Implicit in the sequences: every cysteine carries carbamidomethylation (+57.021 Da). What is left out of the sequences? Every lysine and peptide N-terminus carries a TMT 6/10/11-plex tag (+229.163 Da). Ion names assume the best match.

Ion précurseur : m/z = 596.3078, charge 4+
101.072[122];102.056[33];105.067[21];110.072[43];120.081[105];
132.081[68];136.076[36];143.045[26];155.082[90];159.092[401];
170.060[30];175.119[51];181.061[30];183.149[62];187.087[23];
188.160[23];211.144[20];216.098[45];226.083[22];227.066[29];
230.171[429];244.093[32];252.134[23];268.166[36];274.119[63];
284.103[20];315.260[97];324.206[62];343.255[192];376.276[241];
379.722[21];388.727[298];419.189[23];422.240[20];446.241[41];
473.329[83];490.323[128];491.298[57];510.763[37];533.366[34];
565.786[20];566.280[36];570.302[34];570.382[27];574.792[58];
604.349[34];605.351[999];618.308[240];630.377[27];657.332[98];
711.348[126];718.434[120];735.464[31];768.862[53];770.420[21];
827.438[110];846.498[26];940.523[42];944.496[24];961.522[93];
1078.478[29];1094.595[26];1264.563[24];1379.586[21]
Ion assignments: 376.276: y1 | 324.206: y3^2+ | 388.727: y4^2+ | 446.241: y5^2+ | 510.763: y6^2+ | 574.792: y7^2+ | 618.308: y8^2+ | 711.348: y9^2+ | 768.862: y10^2+ | 343.255: b1 | 490.323: b2 | 605.351: b3 | 718.434: b4 | 846.498: b5 | 961.522: b6 | 630.377: y3-NH3 | 379.722: y4-H2O^2+ | 565.786: y7-H2O^2+ | 566.280: y7-NH3^2+ | 944.496: b6-NH3 | 315.260: a1 | 216.098: int SQ | 244.093: int QD | 274.119: int WS | 101.072: imm(Q) | 102.056: imm(E) | 120.081: imm(F) | 159.092: imm(W) | 230.171: cleaved tag
Peptide candidates:
1. IFDLQDWSQEDERDK (99%)
Modified residues: only the fixed ones
Molecular formula: C99[13C]8H162N24[15N]2O35
Precursor error: +4.9 ppm
Intensity explained: 75%
Taxon: Mus musculus

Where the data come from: The sample comes from Mus musculus. Sample details: material: skeletal muscle. Proteolytic enzyme: trypsin. Run on Q Exactive HF.